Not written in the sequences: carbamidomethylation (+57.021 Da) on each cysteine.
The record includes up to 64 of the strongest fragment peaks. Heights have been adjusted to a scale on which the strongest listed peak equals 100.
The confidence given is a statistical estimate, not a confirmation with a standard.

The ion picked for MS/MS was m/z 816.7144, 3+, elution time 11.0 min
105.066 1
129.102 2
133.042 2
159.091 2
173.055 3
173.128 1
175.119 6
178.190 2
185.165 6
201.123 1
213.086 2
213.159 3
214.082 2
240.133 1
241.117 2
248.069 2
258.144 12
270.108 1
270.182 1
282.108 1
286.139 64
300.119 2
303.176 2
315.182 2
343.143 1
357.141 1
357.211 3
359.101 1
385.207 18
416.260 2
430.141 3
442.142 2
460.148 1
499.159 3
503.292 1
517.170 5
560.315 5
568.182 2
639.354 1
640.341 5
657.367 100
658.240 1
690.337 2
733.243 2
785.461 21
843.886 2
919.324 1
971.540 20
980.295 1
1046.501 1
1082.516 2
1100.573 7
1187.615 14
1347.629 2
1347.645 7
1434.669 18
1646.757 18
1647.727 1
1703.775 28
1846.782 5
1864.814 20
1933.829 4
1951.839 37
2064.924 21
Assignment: DGLVISCGPDSCSEWKPGSLQR - 0.99
Modifications: only the fixed ones
Mass error: +0.2 ppm
Cleavages seen: 17 of 21
Order taken from the database: D1-G2, I5-C7, P9-D10
Labelled peaks:
m/z 133.042: C(cam) immonium
m/z 159.091: W immonium
m/z 173.055: b2
m/z 173.128: internal IS-CO
m/z 175.119: y1
m/z 185.165: internal LV-CO
m/z 201.123: internal IS
m/z 213.086: internal PD
m/z 213.159: internal LV
m/z 248.069: internal SC
m/z 258.144: a3
m/z 270.108: internal GPD
m/z 270.182: internal GLV
m/z 282.108: internal PDS-H2O
m/z 286.139: b3
m/z 300.119: internal PDS
m/z 303.176: y2
m/z 315.182: internal WK
m/z 357.141: internal GPDS
m/z 357.211: a4
m/z 385.207: b4
m/z 416.260: y3
m/z 430.141: internal CGPD
m/z 460.148: internal PDSC
m/z 503.292: y4
m/z 560.315: y5
m/z 639.354: y6-H2O
m/z 640.341: y6-NH3
m/z 657.367: y6
m/z 785.461: y7
m/z 843.886: y15-NH3++
m/z 971.540: y8
m/z 1100.573: y9
m/z 1187.615: y10
m/z 1347.645: y11
m/z 1434.669: y12
m/z 1646.757: y14
m/z 1703.775: y15
m/z 1846.782: y16-NH3

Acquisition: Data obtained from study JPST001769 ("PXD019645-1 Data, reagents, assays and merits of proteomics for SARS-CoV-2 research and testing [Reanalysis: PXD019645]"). For digestion, trypsin was used. The experiment used Orbitrap Fusion Lumos as its mass spectrometer.